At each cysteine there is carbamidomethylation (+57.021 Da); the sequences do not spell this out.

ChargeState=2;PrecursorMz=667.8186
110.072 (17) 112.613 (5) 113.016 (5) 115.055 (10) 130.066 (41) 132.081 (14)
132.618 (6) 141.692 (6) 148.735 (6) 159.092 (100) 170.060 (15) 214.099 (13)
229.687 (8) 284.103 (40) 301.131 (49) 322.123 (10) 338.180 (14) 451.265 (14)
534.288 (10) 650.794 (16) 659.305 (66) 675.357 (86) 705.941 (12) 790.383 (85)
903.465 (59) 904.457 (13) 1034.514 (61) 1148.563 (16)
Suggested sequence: WNMLDSHLYR - near certain
Mods: none
Molecular formula: C60H87N17O16S
Theoretical neutral mass: 1333.6237 Da
Bonds covered: 7 of 9
Source protein: Galactosylceramide sulfotransferase (GAL3ST1, Q99999)
Protein's organism: Homo sapiens
Precursor neutral mass: 1333.623 Da
Stretches of unproven order: S6-H7, Y9-R10
Matched peaks:
y2: 338.180
y3: 451.265
y5: 675.357
y6: 790.383
y7: 903.465
y8: 1034.514
y9: 1148.563
b2: 301.131
b2-NH3: 284.103
p-NH3++: 659.305
imm(H): 110.072
imm(W): 159.092

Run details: Origin (species): Homo sapiens. The technique used to fragment the peptides was HCD.